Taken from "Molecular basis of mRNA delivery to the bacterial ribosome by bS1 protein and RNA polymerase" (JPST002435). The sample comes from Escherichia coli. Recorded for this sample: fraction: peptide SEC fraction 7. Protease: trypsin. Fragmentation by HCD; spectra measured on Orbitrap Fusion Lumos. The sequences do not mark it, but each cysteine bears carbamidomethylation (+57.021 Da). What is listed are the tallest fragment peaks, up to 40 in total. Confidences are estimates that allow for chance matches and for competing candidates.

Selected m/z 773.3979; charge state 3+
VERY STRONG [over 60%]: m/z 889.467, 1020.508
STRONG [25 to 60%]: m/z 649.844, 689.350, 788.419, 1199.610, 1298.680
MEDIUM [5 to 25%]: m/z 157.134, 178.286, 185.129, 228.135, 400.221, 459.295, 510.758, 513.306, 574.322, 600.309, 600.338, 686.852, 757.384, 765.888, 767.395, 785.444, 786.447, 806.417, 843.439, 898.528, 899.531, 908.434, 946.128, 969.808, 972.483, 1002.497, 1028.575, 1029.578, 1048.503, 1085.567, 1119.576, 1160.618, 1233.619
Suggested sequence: LASQLSGWELNVMTVDDLQAK (confidence 99%)
Precursor mass error: +4.1 ppm
Cleavages seen: 14 of 20
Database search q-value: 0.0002
Source protein: Transcription termination/antitermination protein NusA (nusA, P0AFF8)
Organism: Escherichia coli
Order not shown by the fragments: L1-A2, S3-Q4, G7-W8, L18-K21
Ion assignments:
1020.508 → y(9)
889.467 → y(8)
689.350 → y(6)
788.419 → y(7)
1199.610 → b(11)
1298.680 → b(12)
972.483 → b(9)
767.395 → precursor-H2O+++
185.129 → b(2)
513.306 → b(5)
1085.567 → b(10)
1119.576 → y(10)
157.134 → a(2)
1002.497 → y(9)-H2O
843.439 → b(8)
1233.619 → y(11)
510.758 → y(9)++
574.322 → y(5)
459.295 → y(4)
600.338 → b(6)
400.221 → b(4)
228.135 → internal-LN